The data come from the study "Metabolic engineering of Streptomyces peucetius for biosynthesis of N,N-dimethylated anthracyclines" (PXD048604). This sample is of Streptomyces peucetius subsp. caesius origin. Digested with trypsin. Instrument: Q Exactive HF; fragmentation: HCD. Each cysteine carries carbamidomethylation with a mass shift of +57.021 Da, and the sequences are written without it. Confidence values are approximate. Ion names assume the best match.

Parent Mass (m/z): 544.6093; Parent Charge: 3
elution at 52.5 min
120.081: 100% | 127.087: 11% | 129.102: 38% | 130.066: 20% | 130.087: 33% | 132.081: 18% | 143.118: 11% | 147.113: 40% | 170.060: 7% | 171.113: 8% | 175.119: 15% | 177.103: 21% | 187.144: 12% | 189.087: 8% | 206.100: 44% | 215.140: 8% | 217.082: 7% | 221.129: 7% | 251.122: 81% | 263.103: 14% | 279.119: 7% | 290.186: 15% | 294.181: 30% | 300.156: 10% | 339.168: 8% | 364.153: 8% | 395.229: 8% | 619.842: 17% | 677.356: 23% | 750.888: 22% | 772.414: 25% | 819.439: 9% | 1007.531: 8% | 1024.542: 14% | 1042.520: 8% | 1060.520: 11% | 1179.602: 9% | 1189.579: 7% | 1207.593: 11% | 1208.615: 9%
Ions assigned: 147.113 -> y1 +K, 294.181 -> y2 +F, 395.229 -> y3 +T, 1024.542 -> y9, 619.842 -> y11++ +TL, 677.356 -> y12++ +D, 750.888 -> y13++ +F, 279.119 -> b2 +MF, 129.102 -> y1-H2O, 130.087 -> y1-NH3, 251.122 -> a2, 187.144 -> internal TL-CO, 189.087 -> internal DT-CO, 215.140 -> internal TL, 217.082 -> internal DT, 263.103 -> internal FD, 364.153 -> internal FDT, 120.081 -> immonium F
Likeliest peptide: MFDTLSDRLSATFK
Assignment confidence: very high, 99%
Elemental formula: C72H114N18O23S
Theoretical neutral mass: 1630.8025 Da
Explained intensity: 62%
Source protein: Signal recognition particle protein (ffh, A0ABY6IG31)
Residues: 1-14
Precursor neutral mass: 1630.806 Da